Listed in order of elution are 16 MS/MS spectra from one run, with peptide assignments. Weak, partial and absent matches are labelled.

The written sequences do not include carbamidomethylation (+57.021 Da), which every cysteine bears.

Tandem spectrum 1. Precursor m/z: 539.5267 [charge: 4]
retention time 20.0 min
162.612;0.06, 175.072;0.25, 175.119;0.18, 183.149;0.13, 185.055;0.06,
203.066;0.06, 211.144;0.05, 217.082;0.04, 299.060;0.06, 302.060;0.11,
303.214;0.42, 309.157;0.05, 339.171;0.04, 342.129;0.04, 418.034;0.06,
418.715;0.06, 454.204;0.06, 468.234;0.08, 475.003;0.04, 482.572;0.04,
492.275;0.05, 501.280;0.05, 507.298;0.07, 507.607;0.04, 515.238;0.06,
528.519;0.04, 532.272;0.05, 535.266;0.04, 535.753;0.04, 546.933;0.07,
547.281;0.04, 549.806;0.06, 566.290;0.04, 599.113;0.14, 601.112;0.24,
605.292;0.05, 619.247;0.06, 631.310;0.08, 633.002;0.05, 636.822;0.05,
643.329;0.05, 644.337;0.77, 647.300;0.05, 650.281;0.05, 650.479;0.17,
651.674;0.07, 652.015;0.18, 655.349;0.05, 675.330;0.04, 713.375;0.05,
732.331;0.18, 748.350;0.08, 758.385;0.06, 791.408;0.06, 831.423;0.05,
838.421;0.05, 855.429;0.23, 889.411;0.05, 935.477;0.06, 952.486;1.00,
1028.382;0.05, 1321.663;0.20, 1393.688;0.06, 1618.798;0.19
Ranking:
#1 DSGPLNHGSKPLPPNPEDKR | 90%
Chemical formula: C92H147N29O31 | Share of listed intensity explained: 51% | Bonds covered: 8 of 19 | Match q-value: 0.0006 | Order not fixed by the main ion series: D1-S2, G3-L12, E17-D18
Ions assigned:
| m/z | ion |
|---|---|
| 952.486 | y8 |
| 644.337 | y5 |
| 303.214 | y2 |
| 175.072 | a2 |
| 855.429 | y7 |
| 175.119 | y1 |
| 183.149 | int(PL-CO) |
| 468.234 | y8-NH3(2+) |
| 651.674 | y18(3+) |
| 185.055 | b2-H2O |
| 203.066 | b2 |
| 758.385 | y6 |
| 650.281 | int(PPNPED) |
| 211.144 | int(PL) |
| 309.157 | int(PPN) |
| 535.266 | precursor-NH3(4+) |
| 547.281 | y4 |
| 342.129 | int(PED) |

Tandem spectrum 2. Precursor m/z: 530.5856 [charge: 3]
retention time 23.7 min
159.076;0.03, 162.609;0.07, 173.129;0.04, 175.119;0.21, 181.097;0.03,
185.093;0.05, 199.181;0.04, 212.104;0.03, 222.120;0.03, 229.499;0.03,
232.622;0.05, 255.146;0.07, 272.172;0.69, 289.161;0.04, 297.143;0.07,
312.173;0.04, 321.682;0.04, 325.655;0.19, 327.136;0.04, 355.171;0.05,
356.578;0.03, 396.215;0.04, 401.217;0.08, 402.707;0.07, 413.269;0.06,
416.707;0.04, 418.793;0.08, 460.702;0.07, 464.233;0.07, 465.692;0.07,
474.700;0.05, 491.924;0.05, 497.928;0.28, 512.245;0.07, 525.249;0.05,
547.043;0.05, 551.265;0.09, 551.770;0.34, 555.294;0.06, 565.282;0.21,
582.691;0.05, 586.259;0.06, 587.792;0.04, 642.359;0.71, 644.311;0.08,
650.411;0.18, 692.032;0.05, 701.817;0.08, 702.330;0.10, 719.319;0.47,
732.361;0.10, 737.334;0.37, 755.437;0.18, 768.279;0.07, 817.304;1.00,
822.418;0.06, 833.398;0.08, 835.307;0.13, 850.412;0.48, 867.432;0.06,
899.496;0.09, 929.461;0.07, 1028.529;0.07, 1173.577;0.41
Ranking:
#1 RTHS[Phospho]EGSLLQEPR | 65%
#2 RT[Phospho]HSEGSLLQEPR | 35%
Localization is not certain.
Ions assigned for the leading candidate:
| m/z | ion |
|---|---|
| 817.304 | b7-H2O |
| 642.359 | y5 |
| 272.172 | y2 |
| 850.412 | b8-H3PO4 |
| 737.334 | b7-H3PO4 |
| 497.928 | precursor-H3PO4(3+) |
| 175.119 | y1 |
| 325.655 | b6-H3PO4(2+) |
| 755.437 | y6 |
| 835.307 | b7 |
| 899.496 | y8 |
| 401.217 | y3 |
| 297.143 | b5-H3PO4(2+) |
| 465.692 | b8-H2O(2+) |
| 255.146 | y2-NH3 |
| 1028.529 | y9 |
| 512.245 | y4-NH3 |
| 464.233 | b4-H3PO4 |
| 586.259 | b10-H2O(2+) |
| 232.622 | b4-H3PO4(2+) |
| 474.700 | b8(2+) |
| 321.682 | y5(2+) |

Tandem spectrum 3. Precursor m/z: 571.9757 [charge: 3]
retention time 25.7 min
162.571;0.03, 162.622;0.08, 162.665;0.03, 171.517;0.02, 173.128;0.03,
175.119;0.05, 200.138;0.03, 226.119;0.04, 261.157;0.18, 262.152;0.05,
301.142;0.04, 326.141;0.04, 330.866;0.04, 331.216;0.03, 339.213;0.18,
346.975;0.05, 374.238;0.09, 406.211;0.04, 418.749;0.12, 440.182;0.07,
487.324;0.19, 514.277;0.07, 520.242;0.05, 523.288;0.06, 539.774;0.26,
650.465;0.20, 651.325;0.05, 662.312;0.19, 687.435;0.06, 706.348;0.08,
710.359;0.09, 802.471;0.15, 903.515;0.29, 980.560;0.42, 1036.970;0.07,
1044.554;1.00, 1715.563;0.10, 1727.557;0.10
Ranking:
#1 AAKPGGNNTTDTVLLNK | 90%
Chemical formula: C72H124N22O26 | Share of listed intensity explained: 24% | Bonds covered: 7 of 16 | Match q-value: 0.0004 | Order not fixed by the main ion series: A1-N8, T12-V13, N16-K17
Ions assigned:
| m/z | ion |
|---|---|
| 903.515 | y8 |
| 487.324 | y4 |
| 261.157 | y2 |
| 802.471 | y7 |
| 374.238 | y3 |
| 710.359 | b8 |
| 687.435 | y6 |
| 406.211 | b9(2+) |

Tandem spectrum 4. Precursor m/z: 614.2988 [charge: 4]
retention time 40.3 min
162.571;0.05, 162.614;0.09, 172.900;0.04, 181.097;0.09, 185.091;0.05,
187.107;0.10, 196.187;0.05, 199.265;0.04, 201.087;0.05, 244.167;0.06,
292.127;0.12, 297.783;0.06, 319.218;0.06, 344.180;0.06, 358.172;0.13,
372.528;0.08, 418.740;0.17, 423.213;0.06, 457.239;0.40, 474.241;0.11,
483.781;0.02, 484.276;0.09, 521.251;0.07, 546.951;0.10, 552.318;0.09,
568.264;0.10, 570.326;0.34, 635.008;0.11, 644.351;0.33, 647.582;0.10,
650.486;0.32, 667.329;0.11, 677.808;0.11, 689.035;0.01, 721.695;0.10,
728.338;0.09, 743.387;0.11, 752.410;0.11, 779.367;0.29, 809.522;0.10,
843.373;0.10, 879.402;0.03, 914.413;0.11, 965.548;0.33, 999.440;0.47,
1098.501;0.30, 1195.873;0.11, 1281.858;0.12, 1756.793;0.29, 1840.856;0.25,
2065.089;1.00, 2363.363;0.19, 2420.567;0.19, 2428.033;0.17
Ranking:
#1 NKDVLQAETTQQVCCQKFEK | 90%
Chemical formula: C102H168N30O36S2 | Share of listed intensity explained: 28% | Bonds covered: 9 of 19 | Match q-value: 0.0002 | Order not fixed by the main ion series: N1-D3, E8-T9, C14-K20
Ions assigned:
| m/z | ion |
|---|---|
| 999.440 | y7 |
| 457.239 | b4 |
| 570.326 | b5 |
| 1098.501 | y8 |
| 1756.793 | y14 |
| 358.172 | b3 |
| 677.808 | y10(2+) |
| 843.373 | y13(2+) |
| 728.338 | y11(2+) |
| 552.318 | b5-H2O |
| 879.402 | b15-H2O(2+) |

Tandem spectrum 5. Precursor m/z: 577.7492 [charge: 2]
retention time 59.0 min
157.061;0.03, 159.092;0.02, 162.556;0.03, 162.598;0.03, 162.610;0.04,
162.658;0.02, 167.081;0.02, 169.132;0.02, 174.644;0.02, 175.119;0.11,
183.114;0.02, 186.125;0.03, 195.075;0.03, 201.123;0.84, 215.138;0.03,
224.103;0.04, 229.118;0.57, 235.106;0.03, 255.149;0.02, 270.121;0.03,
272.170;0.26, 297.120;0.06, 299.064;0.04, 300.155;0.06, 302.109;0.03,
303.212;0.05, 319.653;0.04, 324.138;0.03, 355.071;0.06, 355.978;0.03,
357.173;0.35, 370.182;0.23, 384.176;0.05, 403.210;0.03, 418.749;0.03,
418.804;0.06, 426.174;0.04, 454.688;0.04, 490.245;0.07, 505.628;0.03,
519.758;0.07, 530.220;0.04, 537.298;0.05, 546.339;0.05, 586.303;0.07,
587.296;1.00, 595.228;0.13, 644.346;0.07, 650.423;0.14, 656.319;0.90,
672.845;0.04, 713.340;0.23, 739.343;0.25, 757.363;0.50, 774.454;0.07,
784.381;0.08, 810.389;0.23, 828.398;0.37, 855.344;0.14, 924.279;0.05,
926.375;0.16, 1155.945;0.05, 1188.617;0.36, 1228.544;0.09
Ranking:
#1 DLATS[Phospho]PSMPR | 98%
Chemical formula: C44H76N13O19PS | Share of listed intensity explained: 58% | Bonds covered: 7 of 9 | Order not fixed by the main ion series: D1-L2, T4-S5
Ions assigned:
| m/z | ion |
|---|---|
| 587.296 | y5 |
| 656.319 | y6-H3PO4 |
| 201.123 | a2 |
| 229.118 | b2 |
| 757.363 | y7-H3PO4 |
| 828.398 | y8-H3PO4 |
| 272.170 | y2 |
| 926.375 | y8 |
| 855.344 | y7 |
| 175.119 | y1 |
| 490.245 | y4 |
| 300.155 | b3 |
| 454.688 | y8-H2O(2+) |
| 403.210 | y3 |
| 255.149 | y2-NH3 |

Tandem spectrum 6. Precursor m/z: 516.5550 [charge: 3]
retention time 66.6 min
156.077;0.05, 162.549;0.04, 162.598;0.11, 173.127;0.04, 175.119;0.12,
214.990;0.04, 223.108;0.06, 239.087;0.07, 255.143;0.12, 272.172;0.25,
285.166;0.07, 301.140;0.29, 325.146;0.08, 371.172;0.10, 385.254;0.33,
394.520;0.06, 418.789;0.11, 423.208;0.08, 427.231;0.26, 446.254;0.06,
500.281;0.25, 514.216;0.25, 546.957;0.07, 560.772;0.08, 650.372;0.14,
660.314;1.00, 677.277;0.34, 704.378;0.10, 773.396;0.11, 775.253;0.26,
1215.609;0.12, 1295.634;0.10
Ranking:
#1 RQS[Phospho]CYLCDLPR | 99%
Chemical formula: C60H99N20O22PS2 | Share of listed intensity explained: 60% | Bonds covered: 7 of 10 | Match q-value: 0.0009 | Order not fixed by the main ion series: R1-Q2, S3-Y5
Ions assigned:
| m/z | ion |
|---|---|
| 660.314 | y5 |
| 677.277 | b5-H3PO4 |
| 385.254 | y3 |
| 775.253 | b5 |
| 514.216 | b4-H3PO4 |
| 272.172 | y2 |
| 500.281 | y4 |
| 255.143 | y2-NH3 |
| 175.119 | y1 |
| 773.396 | y6 |
| 285.166 | b2 |

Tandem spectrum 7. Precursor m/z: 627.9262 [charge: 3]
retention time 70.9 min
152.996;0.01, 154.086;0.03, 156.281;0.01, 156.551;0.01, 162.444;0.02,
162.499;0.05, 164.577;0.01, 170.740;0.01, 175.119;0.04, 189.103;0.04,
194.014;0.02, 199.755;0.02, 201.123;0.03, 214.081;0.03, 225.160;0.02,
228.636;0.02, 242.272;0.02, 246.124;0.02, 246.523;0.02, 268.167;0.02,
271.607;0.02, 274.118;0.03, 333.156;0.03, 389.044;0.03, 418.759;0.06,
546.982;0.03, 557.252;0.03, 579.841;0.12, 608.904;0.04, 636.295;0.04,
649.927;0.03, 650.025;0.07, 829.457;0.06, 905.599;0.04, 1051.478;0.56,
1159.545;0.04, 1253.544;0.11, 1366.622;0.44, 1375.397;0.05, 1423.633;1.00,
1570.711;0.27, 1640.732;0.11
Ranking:
#1 S[Phospho]GSFGLSDSRGDMMAQR | 60%
#2 SGS[Phospho]FGLSDSRGDMMAQR | 30%
Localization is not certain.
Ions assigned for the leading candidate:
| m/z | ion |
|---|---|
| 1423.633 | y13 |
| 1051.478 | y9 |
| 1366.622 | y12 |
| 1570.711 | y14 |
| 1640.732 | y15-NH3 |
| 1253.544 | y11 |
| 175.119 | y1 |
| 636.295 | y5 |
| 214.081 | b3-H3PO4 |
| 201.123 | int(LS) |

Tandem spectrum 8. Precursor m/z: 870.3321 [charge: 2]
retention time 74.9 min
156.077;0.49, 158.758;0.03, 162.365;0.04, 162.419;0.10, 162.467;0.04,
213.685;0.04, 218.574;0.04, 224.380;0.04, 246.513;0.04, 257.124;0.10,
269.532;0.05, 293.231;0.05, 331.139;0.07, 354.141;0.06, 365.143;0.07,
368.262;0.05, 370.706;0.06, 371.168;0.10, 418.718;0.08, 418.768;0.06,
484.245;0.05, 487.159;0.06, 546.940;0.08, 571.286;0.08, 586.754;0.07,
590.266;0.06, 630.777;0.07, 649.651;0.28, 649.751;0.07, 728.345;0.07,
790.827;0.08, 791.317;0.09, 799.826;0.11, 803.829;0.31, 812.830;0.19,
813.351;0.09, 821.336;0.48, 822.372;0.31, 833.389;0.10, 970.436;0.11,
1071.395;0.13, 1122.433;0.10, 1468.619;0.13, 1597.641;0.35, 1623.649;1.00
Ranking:
#1 [Gln->pyro-Glu]-QTSTS[Phospho]SDHDFSLNTH | 30%
#2 [Gln->pyro-Glu]-QT[Phospho]STSSDHDFSLNTH | 20%
#3 [Gln->pyro-Glu]-QTST[Phospho]SSDHDFSLNTH | 20%
#4 [Gln->pyro-Glu]-QTS[Phospho]TSSDHDFSLNTH | 20%
Localization is not certain.
Ions assigned for the leading candidate:
| m/z | ion |
|---|---|
| 156.077 | y1 |
| 821.336 | precursor-H3PO4(2+) |
| 1071.395 | b10-H3PO4 |
| 970.436 | y8 |
| 833.389 | y7 |
| 371.168 | y3 |
| 257.124 | y2 |
| 571.286 | y5 |
| 586.754 | y10(2+) |
| 354.141 | y3-NH3 |
| 484.245 | y4 |

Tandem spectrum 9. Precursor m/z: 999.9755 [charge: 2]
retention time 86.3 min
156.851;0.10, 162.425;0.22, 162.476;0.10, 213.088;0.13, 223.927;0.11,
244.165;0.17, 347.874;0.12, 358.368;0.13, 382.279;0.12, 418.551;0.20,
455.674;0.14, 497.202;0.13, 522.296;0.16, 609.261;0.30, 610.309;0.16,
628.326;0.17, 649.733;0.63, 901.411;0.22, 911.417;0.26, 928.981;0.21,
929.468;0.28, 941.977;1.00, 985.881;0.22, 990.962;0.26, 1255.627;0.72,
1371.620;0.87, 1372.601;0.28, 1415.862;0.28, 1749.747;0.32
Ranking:
#1 LGLETNPFTDSKSPTS[Phospho]PK | 45%
#2 LGLETNPFTDSKSPT[Phospho]SPK | 5%
#3 LGLETNPFTDSKS[Phospho]PTSPK | 5%
Localization is not certain.
Ions assigned for the leading candidate:
| m/z | ion |
|---|---|
| 1371.620 | y12 |
| 609.261 | y5 |
| 990.962 | precursor-H2O(2+) |
| 911.417 | y8 |
| 628.326 | b6 |
| 244.165 | y2 |
| 610.309 | b6-H2O |

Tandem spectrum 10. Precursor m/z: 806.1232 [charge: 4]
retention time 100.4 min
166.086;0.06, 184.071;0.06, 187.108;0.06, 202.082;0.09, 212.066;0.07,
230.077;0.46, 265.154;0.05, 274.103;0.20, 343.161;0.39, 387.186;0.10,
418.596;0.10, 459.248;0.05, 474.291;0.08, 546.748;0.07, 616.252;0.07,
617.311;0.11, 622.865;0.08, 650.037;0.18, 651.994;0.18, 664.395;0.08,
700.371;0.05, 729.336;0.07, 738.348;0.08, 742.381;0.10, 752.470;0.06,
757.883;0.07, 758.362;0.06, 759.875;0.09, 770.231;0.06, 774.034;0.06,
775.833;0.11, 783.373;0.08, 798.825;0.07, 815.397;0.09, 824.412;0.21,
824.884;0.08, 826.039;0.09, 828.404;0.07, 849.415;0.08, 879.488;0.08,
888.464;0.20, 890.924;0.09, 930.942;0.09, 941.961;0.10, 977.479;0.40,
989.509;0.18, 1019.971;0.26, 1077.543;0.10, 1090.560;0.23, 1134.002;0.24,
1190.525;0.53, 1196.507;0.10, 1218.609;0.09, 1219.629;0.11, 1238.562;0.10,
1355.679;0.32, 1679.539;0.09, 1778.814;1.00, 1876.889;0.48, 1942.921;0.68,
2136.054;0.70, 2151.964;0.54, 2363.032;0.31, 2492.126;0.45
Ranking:
#1 NDISGEILNNNCVMEYHQTTGTLSAHFR | 99%
Chemical formula: C135H209N41O47S2 | Share of listed intensity explained: 48% | Bonds covered: 16 of 27 | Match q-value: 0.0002 | Order not fixed by the main ion series: N1-D2, S4-E6, N11-V13, G21-L23, S24-A25, H26-R28
Ions assigned:
| m/z | ion |
|---|---|
| 1778.814 | y15 |
| 2151.964 | y18 |
| 1190.525 | y20(2+) |
| 230.077 | b2 |
| 343.161 | b3 |
| 1355.679 | y12 |
| 2363.032 | y20-NH3 |
| 1090.560 | y10 |
| 824.412 | y14(2+) |
| 274.103 | int(SGE) |
| 888.464 | y8 |
| 989.509 | y9 |
| 617.311 | y5 |
| 387.186 | int(ISGE) |
| 1238.562 | y21-NH3(2+) |
| 930.942 | y16-NH3(2+) |
| 815.397 | y14-H2O(2+) |
| 1218.609 | y11 |
| 202.082 | a2 |
| 759.875 | y13(2+) |
| 616.252 | b6 |
| 212.066 | b2-H2O |
| 729.336 | b7 |
| 459.248 | y3 |

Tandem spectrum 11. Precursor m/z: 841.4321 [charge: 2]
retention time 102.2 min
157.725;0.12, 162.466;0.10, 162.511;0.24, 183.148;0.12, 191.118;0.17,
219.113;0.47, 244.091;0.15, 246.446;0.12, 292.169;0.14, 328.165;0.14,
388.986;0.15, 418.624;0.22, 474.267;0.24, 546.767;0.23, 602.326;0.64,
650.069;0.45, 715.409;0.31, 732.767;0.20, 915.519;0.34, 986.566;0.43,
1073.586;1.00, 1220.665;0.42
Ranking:
#1 FAAGDFSATVIQNVNK | 99%
Chemical formula: C75H116N20O24 | Share of listed intensity explained: 65% | Bonds covered: 8 of 15 | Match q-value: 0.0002 | Order not fixed by the main ion series: F1-A2, A3-D5, T9-V10, N13-K16
Ions assigned:
| m/z | ion |
|---|---|
| 1073.586 | y10 |
| 602.326 | y5 |
| 219.113 | b2 |
| 986.566 | y9 |
| 1220.665 | y11 |
| 915.519 | y8 |
| 715.409 | y6 |
| 474.267 | y4 |
| 191.118 | a2 |
| 244.091 | int(AGD) |

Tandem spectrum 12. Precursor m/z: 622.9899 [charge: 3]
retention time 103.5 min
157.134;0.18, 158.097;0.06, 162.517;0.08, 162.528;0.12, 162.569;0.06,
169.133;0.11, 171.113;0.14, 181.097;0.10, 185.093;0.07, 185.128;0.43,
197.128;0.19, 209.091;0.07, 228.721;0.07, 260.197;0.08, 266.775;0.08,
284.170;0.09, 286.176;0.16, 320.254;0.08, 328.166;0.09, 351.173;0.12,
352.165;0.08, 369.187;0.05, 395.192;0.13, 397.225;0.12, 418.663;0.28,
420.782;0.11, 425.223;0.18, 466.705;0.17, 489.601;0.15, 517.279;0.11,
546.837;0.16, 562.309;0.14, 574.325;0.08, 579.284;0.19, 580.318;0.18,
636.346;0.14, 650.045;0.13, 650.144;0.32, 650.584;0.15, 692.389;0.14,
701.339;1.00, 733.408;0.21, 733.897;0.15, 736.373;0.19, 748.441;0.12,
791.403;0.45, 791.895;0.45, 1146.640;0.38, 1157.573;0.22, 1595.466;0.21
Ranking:
#1 IATPPVMPLLSS[Phospho]PAQHK | 70%
#2 IATPPVMPLLS[Phospho]SPAQHK | 20%
Localization is not certain.
Ions assigned for the leading candidate:
| m/z | ion |
|---|---|
| 791.403 | y14(2+) |
| 185.128 | b2 |
| 1157.573 | y10 |
| 736.373 | y7-H3PO4 |
| 579.284 | y10(2+) |
| 580.318 | y5 |
| 157.134 | a2 |
| 425.223 | int(PPVM) |
| 286.176 | b3 |
| 692.389 | b7-H2O |
| 284.170 | y2 |
| 328.166 | int(PVM) |

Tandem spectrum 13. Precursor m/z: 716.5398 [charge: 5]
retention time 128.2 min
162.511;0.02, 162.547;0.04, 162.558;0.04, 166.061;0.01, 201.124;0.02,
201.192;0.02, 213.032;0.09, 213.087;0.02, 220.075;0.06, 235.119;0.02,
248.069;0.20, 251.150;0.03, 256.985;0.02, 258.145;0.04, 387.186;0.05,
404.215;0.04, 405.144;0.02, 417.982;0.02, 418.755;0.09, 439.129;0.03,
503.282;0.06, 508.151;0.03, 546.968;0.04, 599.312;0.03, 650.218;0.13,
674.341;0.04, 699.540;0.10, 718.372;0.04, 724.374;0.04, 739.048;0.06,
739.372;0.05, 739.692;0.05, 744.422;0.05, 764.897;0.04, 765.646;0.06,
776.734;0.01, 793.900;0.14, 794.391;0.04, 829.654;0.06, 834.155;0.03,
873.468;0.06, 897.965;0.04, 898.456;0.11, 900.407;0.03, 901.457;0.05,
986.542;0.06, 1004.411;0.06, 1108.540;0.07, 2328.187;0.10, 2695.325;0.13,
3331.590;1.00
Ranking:
#1 SCCDYSLHLDIPHWHEGVKEELEQLVQEK | 90%
Chemical formula: C156H236N42O51S2 | Share of listed intensity explained: 55% | Bonds covered: 10 of 28 | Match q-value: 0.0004 | Order not fixed by the main ion series: S1-C2, C3-L7, H8-D10, P12-W14, H15-E21, Q24-L25, Q27-K29
Ions assigned:
| m/z | ion |
|---|---|
| 3331.590 | y27 |
| 248.069 | b2 |
| 898.456 | y22(3+) |
| 2328.187 | y19 |
| 873.468 | y7 |
| 503.282 | y4 |
| 986.542 | y8 |
| 739.048 | y18(3+) |
| 220.075 | a2 |
| 387.186 | y3-NH3 |
| 744.422 | y6 |
| 897.965 | y15(2+) |
| 404.215 | y3 |
| 258.145 | y2-H2O |
| 251.150 | int(LH) |
| 439.129 | int(CDY) |
| 201.124 | int(SL) |
| 235.119 | int(PH) |
| 776.734 | y19(3+) |

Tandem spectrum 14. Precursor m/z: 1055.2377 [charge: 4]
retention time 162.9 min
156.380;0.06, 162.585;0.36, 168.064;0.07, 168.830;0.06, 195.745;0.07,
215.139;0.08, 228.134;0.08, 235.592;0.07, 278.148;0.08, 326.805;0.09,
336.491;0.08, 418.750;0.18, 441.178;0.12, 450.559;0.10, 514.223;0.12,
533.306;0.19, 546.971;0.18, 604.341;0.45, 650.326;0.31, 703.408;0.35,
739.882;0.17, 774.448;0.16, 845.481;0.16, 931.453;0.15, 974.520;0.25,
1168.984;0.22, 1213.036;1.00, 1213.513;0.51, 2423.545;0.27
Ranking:
#1 RYPSESFLALQEEEHS[Phospho]PDSAAPMETLTFEAAVATSLGR | 20%
#2 RYPSES[Phospho]FLALQEEEHSPDSAAPMETLTFEAAVATSLGR | 15%
#3 RYPS[Phospho]ESFLALQEEEHSPDSAAPMETLTFEAAVATSLGR | 15%
Localization is not certain.
Ions assigned for the leading candidate:
| m/z | ion |
|---|---|
| 1213.036 | b21(2+) |
| 604.341 | y6 |
| 703.408 | y7 |
| 974.520 | y10 |
| 1168.984 | b20-NH3(2+) |
| 533.306 | y5 |
| 845.481 | y9 |
| 774.448 | y8 |
| 215.139 | int(TL) |

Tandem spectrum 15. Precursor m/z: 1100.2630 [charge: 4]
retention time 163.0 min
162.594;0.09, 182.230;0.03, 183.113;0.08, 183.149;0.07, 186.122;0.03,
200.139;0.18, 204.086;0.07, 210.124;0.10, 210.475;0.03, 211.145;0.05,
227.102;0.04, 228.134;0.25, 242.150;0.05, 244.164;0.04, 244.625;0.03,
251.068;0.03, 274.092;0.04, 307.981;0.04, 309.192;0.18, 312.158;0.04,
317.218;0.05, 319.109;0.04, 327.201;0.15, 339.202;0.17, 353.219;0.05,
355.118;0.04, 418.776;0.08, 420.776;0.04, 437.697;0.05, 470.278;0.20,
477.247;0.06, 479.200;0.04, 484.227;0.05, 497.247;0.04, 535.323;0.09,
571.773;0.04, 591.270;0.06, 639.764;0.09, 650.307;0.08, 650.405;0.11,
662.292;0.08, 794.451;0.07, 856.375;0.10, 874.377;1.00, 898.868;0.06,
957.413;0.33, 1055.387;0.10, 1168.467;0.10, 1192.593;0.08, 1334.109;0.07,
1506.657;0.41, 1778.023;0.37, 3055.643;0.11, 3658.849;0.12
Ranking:
#1 QVVPPFKPNISGEFGLDNFDAQFTNEPIQLT[Phospho]PDDDDAVK | 60%
Ions assigned:
| m/z | ion |
|---|---|
| 874.377 | y8 |
| 1506.657 | y13 |
| 957.413 | y9-H3PO4 |
| 228.134 | b2 |
| 470.278 | int(PPFK) |
| 200.139 | a2 |
| 309.192 | b3-H2O |
| 339.202 | int(PIQ) |
| 327.201 | b3 |
| 1168.467 | y10 |
| 1055.387 | y9 |
| 210.124 | b2-H2O |
| 856.375 | y8-H2O |
| 639.764 | y11-H2O(2+) |
| 662.292 | y6 |
| 1192.593 | b22-NH3(2+) |
| 183.149 | int(PI-CO) |
| 317.218 | y3 |
| 437.697 | y8(2+) |
| 242.150 | int(IQ) |
| 211.145 | int(PI) |
| 227.102 | int(EP) |

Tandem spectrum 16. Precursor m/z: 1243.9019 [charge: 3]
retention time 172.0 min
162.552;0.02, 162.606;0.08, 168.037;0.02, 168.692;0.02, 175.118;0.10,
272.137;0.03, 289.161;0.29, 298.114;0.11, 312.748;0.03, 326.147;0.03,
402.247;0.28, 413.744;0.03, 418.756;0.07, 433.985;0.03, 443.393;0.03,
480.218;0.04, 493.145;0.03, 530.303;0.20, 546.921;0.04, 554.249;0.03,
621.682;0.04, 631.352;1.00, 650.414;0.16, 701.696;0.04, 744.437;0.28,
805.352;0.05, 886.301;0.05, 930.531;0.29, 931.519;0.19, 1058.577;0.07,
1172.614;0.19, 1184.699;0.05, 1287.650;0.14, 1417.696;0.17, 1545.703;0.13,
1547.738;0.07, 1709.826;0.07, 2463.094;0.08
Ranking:
#1 NNSLS[Phospho]PNNPLLNLVNS[Phospho]GLYEEDNQWITQINR | 35%
#2 NNS[Phospho]LS[Phospho]PNNPLLNLVNSGLYEEDNQWITQINR | 30%
#3 NNS[Phospho]LSPNNPLLNLVNS[Phospho]GLYEEDNQWITQINR | 15%
#4 NNSLS[Phospho]PNNPLLNLVNSGLY[Phospho]EEDNQWITQINR | 5%
Localization is not certain.
Ions assigned for the leading candidate:
| m/z | ion |
|---|---|
| 631.352 | y5 |
| 930.531 | y7 |
| 289.161 | y2 |
| 402.247 | y3 |
| 744.437 | y6 |
| 530.303 | y4 |
| 1172.614 | y9 |
| 1287.650 | y10 |
| 1545.703 | y12 |
| 298.114 | b3-H2O |
| 175.118 | y1 |
| 1058.577 | y8 |
| 493.145 | int(S[Phospho]PNN) |
| 326.147 | int(PNN) |
| 272.137 | y2-NH3 |

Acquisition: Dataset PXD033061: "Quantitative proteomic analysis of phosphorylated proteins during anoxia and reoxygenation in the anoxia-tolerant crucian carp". Source organism: Carassius carassius. Recorded for this sample: material: brain; extract: phosphopeptides (TiO2 enrichment). Enzyme: trypsin. Instrument used: Q Exactive.